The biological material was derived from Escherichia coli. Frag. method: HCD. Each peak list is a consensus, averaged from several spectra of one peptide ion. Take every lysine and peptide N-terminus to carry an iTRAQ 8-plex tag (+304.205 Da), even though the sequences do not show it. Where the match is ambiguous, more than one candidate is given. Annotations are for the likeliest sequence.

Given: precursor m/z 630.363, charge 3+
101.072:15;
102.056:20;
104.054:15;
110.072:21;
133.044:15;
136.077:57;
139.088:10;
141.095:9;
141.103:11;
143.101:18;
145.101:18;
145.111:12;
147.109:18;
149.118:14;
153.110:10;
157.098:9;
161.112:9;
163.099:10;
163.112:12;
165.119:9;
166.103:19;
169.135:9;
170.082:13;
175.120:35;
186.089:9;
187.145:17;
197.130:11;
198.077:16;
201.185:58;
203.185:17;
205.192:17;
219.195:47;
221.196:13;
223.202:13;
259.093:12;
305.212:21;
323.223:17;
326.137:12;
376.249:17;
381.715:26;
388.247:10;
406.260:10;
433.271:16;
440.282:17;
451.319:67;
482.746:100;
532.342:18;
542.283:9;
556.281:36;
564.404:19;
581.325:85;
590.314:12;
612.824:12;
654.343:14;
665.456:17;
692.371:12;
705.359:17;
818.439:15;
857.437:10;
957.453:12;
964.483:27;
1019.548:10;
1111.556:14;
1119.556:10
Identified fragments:
451.319 → y1 +K
564.404 → y2 +L
665.456 → y3 +T
381.715 → b3++ +RWD
964.483 → b5 +SD
482.746 → b5++
1111.556 → b6 +F
556.281 → b6++
612.824 → b7++ +L
654.343 → b8-H2O++
305.212 → cleaved tag
Best candidate: RWDSDFLTLK
ID confidence: 99%
Close rivals: none
Molecular formula: C73[13C]14H137N21[15N]2O23
Theoretical neutral mass: 1888.0668 Da
Matched intensity: 28%
Protein's organism: Escherichia coli